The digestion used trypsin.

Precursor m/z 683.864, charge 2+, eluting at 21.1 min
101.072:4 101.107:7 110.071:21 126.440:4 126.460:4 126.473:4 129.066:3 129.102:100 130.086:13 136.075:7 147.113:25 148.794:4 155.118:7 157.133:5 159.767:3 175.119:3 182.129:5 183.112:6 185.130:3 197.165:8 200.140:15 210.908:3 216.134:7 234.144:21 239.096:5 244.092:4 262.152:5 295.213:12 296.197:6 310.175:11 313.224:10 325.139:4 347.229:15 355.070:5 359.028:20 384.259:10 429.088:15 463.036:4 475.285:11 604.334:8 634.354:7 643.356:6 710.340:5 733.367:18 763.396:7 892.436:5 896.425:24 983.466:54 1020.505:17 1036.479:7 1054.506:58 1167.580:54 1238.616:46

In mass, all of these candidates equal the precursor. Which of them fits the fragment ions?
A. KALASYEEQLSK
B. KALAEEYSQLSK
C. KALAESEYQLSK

Final answer: A, KALASYEEQLSK. Totals of matched b and y ions: 18 for A, 13 for B and 13 for C.

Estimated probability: 99%
Assignments:
m/z 101.072: imm Q
m/z 101.107: a1
m/z 129.102: y1-H2O
m/z 130.086: y1-NH3
m/z 136.075: imm Y
m/z 147.113: y1
m/z 182.129: b2-H2O
m/z 183.112: b2-NH3
m/z 200.140: b2
m/z 216.134: y2-H2O
m/z 234.144: y2
m/z 295.213: b3-H2O
m/z 296.197: b3-NH3
m/z 313.224: b3
m/z 347.229: y3
m/z 384.259: b4
m/z 475.285: y4
m/z 604.334: y5
m/z 634.354: b6
m/z 733.367: y6
m/z 763.396: b7
m/z 892.436: b8
m/z 896.425: y7
m/z 983.466: y8
m/z 1020.505: b9
m/z 1036.479: y9-H2O
m/z 1054.506: y9
m/z 1167.580: y10
m/z 1238.616: y11